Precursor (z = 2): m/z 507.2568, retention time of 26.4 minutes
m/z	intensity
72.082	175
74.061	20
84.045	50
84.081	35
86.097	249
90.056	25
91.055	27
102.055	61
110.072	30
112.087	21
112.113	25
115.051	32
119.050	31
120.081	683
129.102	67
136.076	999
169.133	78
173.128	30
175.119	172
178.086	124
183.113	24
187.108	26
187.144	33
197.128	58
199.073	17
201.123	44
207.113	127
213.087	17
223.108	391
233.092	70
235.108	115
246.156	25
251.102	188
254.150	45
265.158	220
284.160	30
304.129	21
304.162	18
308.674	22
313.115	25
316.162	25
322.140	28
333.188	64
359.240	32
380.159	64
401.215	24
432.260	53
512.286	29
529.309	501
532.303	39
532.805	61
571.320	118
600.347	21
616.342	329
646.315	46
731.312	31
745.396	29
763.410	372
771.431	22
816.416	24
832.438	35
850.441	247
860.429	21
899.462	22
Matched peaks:
- 136.076: imm. Y
- 120.081: imm. F
- 529.309: y5+
- 223.108: a2+
- 763.410: y7+
- 616.342: y6+
- 850.441: y8+
- 265.158: y5++
- 251.102: b2+
- 72.082: imm. V
- 175.119: y1+
- 207.113: internal SF-CO
- 235.108: internal SF
- 169.133: internal PV-CO
- 233.092: b2-H2O+
- 333.188: y3+
- 380.159: b3-H2O+
- 197.128: internal PV
- 432.260: y4+
- 832.438: y8-H2O+
- 284.160: internal SPV
- 745.396: y7-H2O+
- 512.286: y5-NH3+
- 322.140: internal SFS
- 187.108: internal VS
- 316.162: y3-NH3+
- 246.156: y2+
- 308.674: y6++
- 304.129: internal SFS-H2O
- 112.087: imm. R-NH3
Suggested sequence: YSFSPVSAR
Confidence: almost certain, 99%
Intensity explained: 78%; Bonds covered: 8 of 8; Organism: Myxococcus xanthus; Neutral mass: 1012.499 Da

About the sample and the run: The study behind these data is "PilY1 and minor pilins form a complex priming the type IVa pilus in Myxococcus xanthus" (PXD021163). The sample originates from Myxococcus xanthus DK 1622. Sample conditions: strain: DK1622 derivative. The protease used was trypsin. For these measurements the instrument was Q Exactive.